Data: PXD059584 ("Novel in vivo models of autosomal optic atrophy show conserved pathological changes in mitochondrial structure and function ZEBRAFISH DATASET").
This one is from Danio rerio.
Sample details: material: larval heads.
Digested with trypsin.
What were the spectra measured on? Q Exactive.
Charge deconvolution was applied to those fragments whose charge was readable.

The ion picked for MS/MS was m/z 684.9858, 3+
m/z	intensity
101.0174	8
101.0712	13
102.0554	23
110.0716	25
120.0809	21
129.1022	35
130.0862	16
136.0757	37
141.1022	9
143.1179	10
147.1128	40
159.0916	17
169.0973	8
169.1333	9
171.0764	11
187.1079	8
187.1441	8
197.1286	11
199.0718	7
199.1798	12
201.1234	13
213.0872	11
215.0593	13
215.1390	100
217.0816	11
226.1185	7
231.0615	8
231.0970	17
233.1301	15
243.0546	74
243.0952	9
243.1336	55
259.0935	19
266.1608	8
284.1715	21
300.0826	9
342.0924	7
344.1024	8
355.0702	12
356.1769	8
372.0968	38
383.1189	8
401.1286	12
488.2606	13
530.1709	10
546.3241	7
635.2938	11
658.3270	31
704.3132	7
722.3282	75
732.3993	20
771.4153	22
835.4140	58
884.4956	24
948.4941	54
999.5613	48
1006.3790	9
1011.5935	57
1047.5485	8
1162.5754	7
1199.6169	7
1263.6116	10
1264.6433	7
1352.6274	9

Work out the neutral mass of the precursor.
First m/z − 1.00728, then × 3: 2051.936 Da.

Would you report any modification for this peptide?
Yes, modified as follows: oxidation on M14.

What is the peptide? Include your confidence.
IEDDSTETDVLISM[Oxidation]GFHK, 0.99

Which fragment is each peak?
mz,ion
215.1390,a2
722.3282,y6
835.4140,y7
243.1336,b2
948.4941,y8
147.1128,y1
129.1022,y1-H2O
658.3270,y6-CH4SO
110.0716,immonium H
884.4956,y8-CH4SO
102.0554,immonium E
771.4153,y7-CH4SO
284.1715,y2
120.0809,immonium F
130.0862,y1-NH3
488.2606,y4
635.2938,y5
1006.3790,b9
266.1608,y2-H2O
1162.5754,y10
704.3132,y6-H2O

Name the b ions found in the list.
b2 and b9.

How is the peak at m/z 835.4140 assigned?
That's y7 at m/z 835.4140, in other words the last 7 residues (ISMGFHK), charge 1+.

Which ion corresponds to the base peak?
m/z 215.1390 represents a2, namely the first 2 residues (IE), charge 1+, minus CO.